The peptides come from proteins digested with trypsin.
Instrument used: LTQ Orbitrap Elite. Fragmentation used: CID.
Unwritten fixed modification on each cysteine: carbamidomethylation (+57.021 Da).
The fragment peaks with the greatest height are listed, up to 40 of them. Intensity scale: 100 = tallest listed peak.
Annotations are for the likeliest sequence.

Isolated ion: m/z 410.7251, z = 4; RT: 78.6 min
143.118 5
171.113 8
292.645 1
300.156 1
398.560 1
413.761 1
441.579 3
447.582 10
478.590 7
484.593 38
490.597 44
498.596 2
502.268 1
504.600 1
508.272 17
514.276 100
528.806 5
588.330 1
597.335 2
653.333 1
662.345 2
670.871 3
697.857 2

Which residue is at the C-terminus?
Residue: lysine (K).

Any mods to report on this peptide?
No.

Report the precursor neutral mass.
M = (m/z − 1.00728) × 4 = 1638.871 Da.

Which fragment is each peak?
| m/z | ion |
|---|---|
| 413.76 | y7^2+ |
| 528.81 | y9^2+ |
| 597.34 | y10^2+ |
| 398.56 | y10^3+ |
| 670.87 | y11^2+ |
| 447.58 | y11^3+ |
| 490.60 | y12^3+ |
| 514.28 | y13^3+ |
| 171.11 | b2 |
| 300.16 | b3 |
| 292.65 | b5^2+ |
| 498.60 | b13^3+ |
| 588.33 | y10-H2O^2+ |
| 143.12 | a2 |

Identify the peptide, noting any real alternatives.
VAEFHTELERLPAK
Estimated confidence: 0.99
Other candidates: none

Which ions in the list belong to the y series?
y7, y9, y10, y11, y12 and y13.

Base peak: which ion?
The signal at m/z 514.276 corresponds to y13^3+, namely the last 13 residues (AEFHTELERLPAK), charge 3+.

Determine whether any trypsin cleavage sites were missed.
The sequence shows 1: after R10.

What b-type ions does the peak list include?
b2, b3, b5 and b13.